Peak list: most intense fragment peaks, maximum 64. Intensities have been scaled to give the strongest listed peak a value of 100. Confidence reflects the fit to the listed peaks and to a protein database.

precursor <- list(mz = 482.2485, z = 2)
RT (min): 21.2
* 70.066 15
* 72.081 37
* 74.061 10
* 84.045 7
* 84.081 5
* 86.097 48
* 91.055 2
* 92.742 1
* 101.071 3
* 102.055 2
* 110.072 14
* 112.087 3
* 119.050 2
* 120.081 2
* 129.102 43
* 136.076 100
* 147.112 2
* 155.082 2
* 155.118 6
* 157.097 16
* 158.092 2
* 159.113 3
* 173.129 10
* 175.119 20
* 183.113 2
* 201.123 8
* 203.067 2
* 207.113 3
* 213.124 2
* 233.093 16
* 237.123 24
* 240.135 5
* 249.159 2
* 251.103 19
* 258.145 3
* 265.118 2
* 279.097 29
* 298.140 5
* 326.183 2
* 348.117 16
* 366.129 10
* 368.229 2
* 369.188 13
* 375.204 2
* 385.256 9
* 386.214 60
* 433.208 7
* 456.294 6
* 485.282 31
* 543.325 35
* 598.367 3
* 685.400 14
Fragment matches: 175.12: y1, 386.21: y4, 485.28: y5, 598.37: y6, 685.40: y7, 279.10: b2, 366.13: b3, 158.09: y1-NH3, 369.19: y4-NH3, 348.12: b3-H2O, 251.10: a2, 155.08: internal PG, 173.13: internal SI-CO, 183.11: internal SI-H2O, 201.12: internal SI, 203.07: internal DS, 70.07: immonium P, 72.08: immonium V, 86.10: immonium L/I, 112.09: immonium R-NH3, 136.08: immonium Y
Putative IDs:
  YDSIVPGGR [firm, 99%]
Elemental formula: C42H66N12O14
Intensity explained: 64%
Backbone bonds with an ion: 5 of 8

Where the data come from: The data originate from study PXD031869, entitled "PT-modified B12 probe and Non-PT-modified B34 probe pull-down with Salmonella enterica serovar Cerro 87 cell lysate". The sample was obtained from Salmonella enterica subsp. enterica serovar Cerro. Experimental condition: strain: Cerro 87; material: cell lysate pull-down; medium: LB; treatment: PT-modified DNA probe B12 pull-down. The digest was prepared with trypsin. Instrument of acquisition: Q Exactive.